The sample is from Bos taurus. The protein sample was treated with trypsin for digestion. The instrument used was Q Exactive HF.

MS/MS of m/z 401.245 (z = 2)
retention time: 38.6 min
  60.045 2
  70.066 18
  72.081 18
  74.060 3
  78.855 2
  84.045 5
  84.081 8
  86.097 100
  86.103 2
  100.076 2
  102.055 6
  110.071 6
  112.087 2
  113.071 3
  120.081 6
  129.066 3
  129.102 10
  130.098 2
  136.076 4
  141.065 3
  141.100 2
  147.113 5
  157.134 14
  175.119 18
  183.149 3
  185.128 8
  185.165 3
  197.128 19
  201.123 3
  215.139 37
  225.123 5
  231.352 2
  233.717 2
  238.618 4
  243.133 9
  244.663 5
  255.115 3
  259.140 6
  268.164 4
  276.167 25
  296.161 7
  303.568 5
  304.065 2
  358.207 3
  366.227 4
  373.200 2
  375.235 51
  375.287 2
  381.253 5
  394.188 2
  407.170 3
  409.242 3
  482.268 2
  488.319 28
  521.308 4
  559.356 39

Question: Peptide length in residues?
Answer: Its length is 7 residues.

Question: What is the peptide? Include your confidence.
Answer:
* ELALVTR [99%]

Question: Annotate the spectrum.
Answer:
175.119	y1
276.167	y2
375.235	y3
488.319	y4
244.663	y4^2
559.356	y5
243.133	b2
259.140	y2-NH3
358.207	y3-NH3
225.123	b2-H2O
296.161	b3-H2O
409.242	b4-H2O
102.055	a1
215.139	a2
157.134	int. LA-CO
185.128	int. LA
201.123	int. VT
72.081	Imm-V
74.060	Imm-T
84.045	Imm-E-H2O
86.097	Imm-L/I
112.087	Imm-R-NH3

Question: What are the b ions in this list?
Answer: b2.

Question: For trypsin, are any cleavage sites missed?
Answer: Missed cleavages: none.